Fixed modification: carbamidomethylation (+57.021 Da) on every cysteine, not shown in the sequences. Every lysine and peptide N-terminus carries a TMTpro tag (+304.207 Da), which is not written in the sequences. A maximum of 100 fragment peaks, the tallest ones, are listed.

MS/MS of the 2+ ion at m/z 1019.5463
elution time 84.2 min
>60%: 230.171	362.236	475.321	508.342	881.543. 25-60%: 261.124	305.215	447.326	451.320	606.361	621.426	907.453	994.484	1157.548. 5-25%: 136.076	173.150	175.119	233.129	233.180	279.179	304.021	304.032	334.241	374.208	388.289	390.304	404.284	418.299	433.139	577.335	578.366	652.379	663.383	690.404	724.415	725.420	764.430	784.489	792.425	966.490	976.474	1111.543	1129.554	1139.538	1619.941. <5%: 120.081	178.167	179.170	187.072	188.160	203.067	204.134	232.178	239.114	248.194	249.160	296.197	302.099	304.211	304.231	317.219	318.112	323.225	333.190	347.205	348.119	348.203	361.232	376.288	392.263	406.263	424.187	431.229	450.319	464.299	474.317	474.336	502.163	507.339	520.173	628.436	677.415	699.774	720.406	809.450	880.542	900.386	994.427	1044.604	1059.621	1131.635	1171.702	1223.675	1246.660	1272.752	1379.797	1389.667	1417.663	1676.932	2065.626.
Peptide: GIMGEDSYPYIGK 99%
Modified residues: only the fixed ones
Calculated mass: 2037.0738 Da
Explained intensity: 71%
Backbone bonds with an ion: 12 of 12
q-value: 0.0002
Protein's organism: Rattus norvegicus
Precursor neutral mass: 2037.078 Da
Ions assigned:
508.342: y_2
362.236: b_1
881.543: y_5
475.321: b_2
305.215: tag ion
907.453: b_6
451.320: y_1
447.326: a_2
621.426: y_3
994.484: b_7
606.361: b_3
261.124: YP internal
1157.548: b_8
792.425: b_5
1129.554: a_8
663.383: b_4
136.076: immonium Y
233.129: YP-CO internal
976.474: b_7-H2O
1139.538: b_8-H2O
966.490: a_7
578.366: a_3
784.489: y_4
374.208: PYI internal
433.139: MGED internal
764.430: a_5
334.241: a_1
1044.604: y_6
1417.663: b_10
1131.635: y_7
187.072: GE internal
1389.667: a_10
431.229: PYIG internal
302.099: GED internal
1246.660: y_8
203.067: DS internal
424.187: YPY internal
318.112: MGE internal

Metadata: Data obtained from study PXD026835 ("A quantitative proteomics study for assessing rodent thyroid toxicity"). Species of origin: Rattus norvegicus. Recorded for this sample: strain: Wistar (RjHan:WI), male; material: liver; fraction: 1. Protein digestion was performed with trypsin. Instrument used: Q Exactive HF. Fragmentation used: HCD.